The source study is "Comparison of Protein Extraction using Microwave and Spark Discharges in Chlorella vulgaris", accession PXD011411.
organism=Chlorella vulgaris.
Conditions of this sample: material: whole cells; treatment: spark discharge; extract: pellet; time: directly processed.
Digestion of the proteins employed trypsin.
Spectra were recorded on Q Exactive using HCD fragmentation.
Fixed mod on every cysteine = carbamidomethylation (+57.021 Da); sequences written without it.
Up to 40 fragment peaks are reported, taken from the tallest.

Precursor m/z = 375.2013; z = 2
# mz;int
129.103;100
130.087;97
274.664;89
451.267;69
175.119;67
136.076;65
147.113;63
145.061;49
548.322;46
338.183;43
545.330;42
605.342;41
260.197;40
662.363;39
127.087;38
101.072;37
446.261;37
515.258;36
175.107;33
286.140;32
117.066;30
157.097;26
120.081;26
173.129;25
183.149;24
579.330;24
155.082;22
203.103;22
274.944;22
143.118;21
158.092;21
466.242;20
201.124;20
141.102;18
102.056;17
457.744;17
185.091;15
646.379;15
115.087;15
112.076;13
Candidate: SGGPLYR
Est. probability: 99%
Formula: C33H52N10O10
Calculated mass: 748.3868 Da
Error: +1.7 ppm
Share of listed intensity explained: 38%
Bonds covered: 6 of 6
Source protein: Chlorophyll a-b binding protein, chloroplastic (D9Q98_008185, A0A9D4TG50)
Location: 45-51
Organism: Chlorella vulgaris
Precursor neutral mass: 748.388 Da
Fragment assignments: [(175.119, "y_1 +R"), (338.183, "y_2 +Y"), (451.267, "y_3 +L"), (548.322, "y_4 +P"), (274.664, "y_4^2"), (605.342, "y_5 +G"), (662.363, "y_6 +G"), (145.061, "b_2 +SG"), (158.092, "y_1-NH3"), (117.066, "a_2"), (136.076, "Y immonium")]